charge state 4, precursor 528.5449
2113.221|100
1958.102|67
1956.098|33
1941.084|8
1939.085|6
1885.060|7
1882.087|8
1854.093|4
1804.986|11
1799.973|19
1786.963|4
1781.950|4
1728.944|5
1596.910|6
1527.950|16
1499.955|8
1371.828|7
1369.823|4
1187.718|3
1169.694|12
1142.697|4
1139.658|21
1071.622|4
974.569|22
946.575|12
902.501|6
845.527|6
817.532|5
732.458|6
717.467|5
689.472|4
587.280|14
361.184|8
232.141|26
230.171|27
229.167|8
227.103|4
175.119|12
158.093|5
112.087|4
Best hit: (tmt)-ELENFFQELEK(tmt)AR
Est. probability: 0.90
Theoretical neutral mass: 2110.1464 Da; Precursor mass error: +1.9 ppm; Intensity explained: 15%; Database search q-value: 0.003; Measured neutral mass: 2110.150 Da
Ion assignments:
  175.12 y1
  732.46 y4
  845.53 y5
  974.57 y6
  158.09 y1-NH3
  112.09 immonium R-NH3
  230.17 tag ion

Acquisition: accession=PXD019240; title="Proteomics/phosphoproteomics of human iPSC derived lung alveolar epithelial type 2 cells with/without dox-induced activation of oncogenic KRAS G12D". Source species: Homo sapiens. Conditions of this sample: strain: iPSC line with NKX2-1 GFP and SFTPC tdTomato reporters; material: iPSC-derived alveolar epithelial type 2 cells; genotype: doxycycline-inducible KRAS G12D in AAVS1; extract: whole proteome; tmt mix: doxycycline vs vehicle. Proteins were proteolysed with trypsin. MS used: Q Exactive HF-X. Peaks come from MaxQuant's processed lists, in which most multiply charged fragments are given as 1+.